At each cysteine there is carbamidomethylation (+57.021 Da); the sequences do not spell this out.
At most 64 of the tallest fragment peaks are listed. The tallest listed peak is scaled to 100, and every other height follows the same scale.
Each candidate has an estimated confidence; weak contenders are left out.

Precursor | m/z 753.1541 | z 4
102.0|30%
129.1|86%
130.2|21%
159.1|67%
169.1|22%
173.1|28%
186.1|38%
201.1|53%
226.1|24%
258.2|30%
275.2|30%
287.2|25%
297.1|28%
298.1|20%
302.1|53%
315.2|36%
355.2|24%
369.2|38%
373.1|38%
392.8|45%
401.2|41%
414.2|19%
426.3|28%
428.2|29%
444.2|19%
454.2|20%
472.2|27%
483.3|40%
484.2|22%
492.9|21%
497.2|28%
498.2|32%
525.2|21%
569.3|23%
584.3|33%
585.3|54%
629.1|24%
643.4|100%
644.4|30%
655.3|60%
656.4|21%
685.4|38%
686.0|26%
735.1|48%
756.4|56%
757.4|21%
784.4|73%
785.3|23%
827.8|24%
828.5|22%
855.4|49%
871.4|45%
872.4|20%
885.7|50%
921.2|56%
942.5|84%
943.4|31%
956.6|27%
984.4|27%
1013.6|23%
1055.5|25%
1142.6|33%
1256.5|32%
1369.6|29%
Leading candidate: TGKPVTAEAENAADWVLNSLADLPSAIKK
Reliability: 0.99
Runners-up: nothing close
Modifications: none; Explained intensity: 64%; Neutral mass: 3008.587 Da; Order taken from the database: T1-K3, P4-V5, P24-I27
Peak identities:
y1-H2O: 129.1
y2-NH3: 258.2
y2: 275.2
b3: 287.2
b8²⁺: 392.8
b9²⁺: 428.2
y9²⁺: 472.2
b5: 483.3
b10²⁺: 492.9
b6: 584.3
b12²⁺: 585.3
y12²⁺: 629.1
y6: 643.4
y6 iso1: 644.4
b7: 655.3
b7 iso1: 656.4
y13²⁺: 685.4
y14²⁺: 735.1
y7: 756.4
y7 iso1: 757.4
b8: 784.4
b8 iso1: 785.3
y15²⁺: 827.8
b9: 855.4
y8: 871.4
y8 iso1: 872.4
y16²⁺: 885.7
y17²⁺: 921.2
y9: 942.5
y9 iso1: 943.4
y18²⁺: 956.6
b10: 984.4
y19²⁺: 1013.6
y10: 1055.5
y11: 1142.6
y12: 1256.5
y13: 1369.6

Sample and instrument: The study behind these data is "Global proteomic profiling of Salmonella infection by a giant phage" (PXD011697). The sample material stems from Salmonella phage SPN3US. The sample: material: cells; medium: M9CA medium with glucose. enzyme=trypsin. Analysis was carried out on Orbitrap Fusion Lumos. Fragment tolerance: 0.5 m/z.